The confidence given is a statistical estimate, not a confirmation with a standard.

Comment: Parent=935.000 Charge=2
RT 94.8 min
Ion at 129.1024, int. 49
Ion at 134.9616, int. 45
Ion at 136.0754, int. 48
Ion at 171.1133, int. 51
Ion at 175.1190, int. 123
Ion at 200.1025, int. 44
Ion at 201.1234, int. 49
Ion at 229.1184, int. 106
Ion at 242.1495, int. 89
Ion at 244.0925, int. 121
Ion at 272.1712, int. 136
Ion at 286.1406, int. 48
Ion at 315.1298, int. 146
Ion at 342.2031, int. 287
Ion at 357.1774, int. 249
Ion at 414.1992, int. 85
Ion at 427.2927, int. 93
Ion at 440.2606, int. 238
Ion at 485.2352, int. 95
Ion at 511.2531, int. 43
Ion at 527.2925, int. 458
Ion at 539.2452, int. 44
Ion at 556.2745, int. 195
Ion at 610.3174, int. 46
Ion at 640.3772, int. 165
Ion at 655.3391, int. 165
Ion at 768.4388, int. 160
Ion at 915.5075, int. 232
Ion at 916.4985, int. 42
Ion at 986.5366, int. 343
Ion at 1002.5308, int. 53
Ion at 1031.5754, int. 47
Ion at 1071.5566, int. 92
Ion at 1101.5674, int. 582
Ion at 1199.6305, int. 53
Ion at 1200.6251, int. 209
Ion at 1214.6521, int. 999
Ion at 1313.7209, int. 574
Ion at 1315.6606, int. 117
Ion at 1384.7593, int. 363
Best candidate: AGLDQAVLDAFQISPAPR
Match probability: 0.99
Could also be: none found
Modified residues: none; Chemical formula: C83H133N23O26; Calculated monoisotopic mass: 1867.9792 Da; Share of listed intensity explained: 80%; Backbone bonds with an ion: 13 of 17; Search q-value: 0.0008; Protein: CTP synthase (pyrG, A1B8D4); Position in protein: 253-270
Fragment matches: y11 = 1214.6521, b11 = 1101.5674, y12 = 1313.7209, y5 = 527.2925, y13 = 1384.7593, y9 = 986.5366, b4 = 357.1774, y4 = 440.2606, y8 = 915.5075, b6 = 556.2745, y6 = 640.3772, b7 = 655.3391, int DQA = 315.1298, y2 = 272.1712, y1 = 175.1190, int DQ = 244.0925, int LD = 229.1184, b5 = 485.2352, b3 = 242.1495, int GLDQ = 414.1992, int GL = 171.1133, int IS = 201.1234, int GLD = 286.1406, int QA = 200.1025, b6-NH3 = 539.2452

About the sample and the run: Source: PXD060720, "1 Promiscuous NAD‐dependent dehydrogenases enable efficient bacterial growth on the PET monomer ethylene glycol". The sample originates from Paracoccus denitrificans SD1. Recorded for this sample: material: cells. Proteins were digested with trypsin. The spectra come from Orbitrap Exploris 480, and fragmentation was by HCD.